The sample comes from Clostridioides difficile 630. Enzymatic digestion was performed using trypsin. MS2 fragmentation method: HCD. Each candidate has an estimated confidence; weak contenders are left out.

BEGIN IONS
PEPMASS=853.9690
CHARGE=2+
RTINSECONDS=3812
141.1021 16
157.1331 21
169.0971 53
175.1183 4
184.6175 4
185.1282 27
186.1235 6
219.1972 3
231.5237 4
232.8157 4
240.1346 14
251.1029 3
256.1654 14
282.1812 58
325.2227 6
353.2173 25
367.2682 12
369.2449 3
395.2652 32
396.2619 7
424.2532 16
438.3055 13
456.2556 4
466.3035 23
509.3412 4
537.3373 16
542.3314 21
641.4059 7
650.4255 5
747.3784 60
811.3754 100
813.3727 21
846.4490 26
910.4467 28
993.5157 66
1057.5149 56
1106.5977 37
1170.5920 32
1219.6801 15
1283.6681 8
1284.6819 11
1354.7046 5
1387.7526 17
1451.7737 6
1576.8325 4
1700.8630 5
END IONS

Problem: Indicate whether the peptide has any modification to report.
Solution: Yes, it is modified: oxidation on M12.

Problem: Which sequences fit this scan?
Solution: AIAPALLFVPAM(+15.99)SAYR
Confidence in the match: very high

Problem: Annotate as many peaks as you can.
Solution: y7 = 811.3754; y9-CH4SO = 993.5157; y7-CH4SO = 747.3784; int IAP = 282.1812; y9 = 1057.5149; y10-CH4SO = 1106.5977; int PALL = 395.2652; y10 = 1170.5920; y8 = 910.4467; b2 = 185.1282; y8-CH4SO = 846.4490; b4 = 353.2173; a2 = 157.1331; int PALLF = 542.3314; b6 = 537.3373; b5 = 424.2532; y11-CH4SO = 1219.6801; int APA = 240.1346; b3 = 256.1654; y11 isotope = 1284.6819; y11 = 1283.6681; a5 = 396.2619; y13 = 1451.7737; a4 = 325.2227; y12 = 1354.7046; b7 = 650.4255; a6 = 509.3412; y1 = 175.1183